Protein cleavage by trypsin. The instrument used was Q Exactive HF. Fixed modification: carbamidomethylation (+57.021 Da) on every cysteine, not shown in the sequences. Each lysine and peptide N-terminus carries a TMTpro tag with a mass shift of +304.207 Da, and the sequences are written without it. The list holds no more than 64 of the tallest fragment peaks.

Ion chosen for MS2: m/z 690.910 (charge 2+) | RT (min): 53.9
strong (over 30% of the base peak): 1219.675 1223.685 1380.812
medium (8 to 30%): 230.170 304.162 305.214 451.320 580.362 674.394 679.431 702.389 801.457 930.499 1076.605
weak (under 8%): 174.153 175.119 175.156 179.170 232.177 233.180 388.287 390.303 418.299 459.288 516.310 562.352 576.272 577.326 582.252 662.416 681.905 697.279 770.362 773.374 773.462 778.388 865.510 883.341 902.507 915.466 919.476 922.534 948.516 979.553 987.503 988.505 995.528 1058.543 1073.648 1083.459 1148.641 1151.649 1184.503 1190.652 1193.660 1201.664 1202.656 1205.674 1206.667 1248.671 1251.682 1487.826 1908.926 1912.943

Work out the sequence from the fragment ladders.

The 2+ precursor at m/z 690.910 corresponds to a neutral mass of 1379.805 Da.

Reading from the C-terminal end, the y series starts at water plus a proton (19.018):
y1 451.320: +432.302 = K(+304.21)
y2 580.362: +129.042 = E
y3 679.431: +99.069 = V
y4 865.510: +186.079 = W
y5 922.534: +57.024 = G
y6 979.553: +57.019 = G
Last y ion to whole peptide (MH+): 401.26 = P with the terminal +304.21

Stepping through the b ions from the N-terminus, beginning from a proton (1.007):
b2 459.288: +458.281 = possibly G + P, after taking off the terminal +304.21 (order not shown)
b3 516.310: +57.022 = G
b4 702.389: +186.079 = W
b5 801.457: +99.068 = V
b6 930.499: +129.042 = E
From: last b ion; to: whole peptide (MH+ - H2O); difference: 432.30 = K(+304.21)

The matching peptide is PGGWVEK; 1379.806 Da is its calculated mass.

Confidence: 99%
Assignments:
ion	m/z
cleaved tag	305.214
y1	451.320
b2	459.288
b3	516.310
y2-H2O	562.352
y2	580.362
a4	674.394
y3	679.431
precursor-H2O(2+)	681.905
b4	702.389
a5	773.462
b5	801.457
y4	865.510
a6	902.507
y5	922.534
b6	930.499
y6	979.553
precursor	1380.812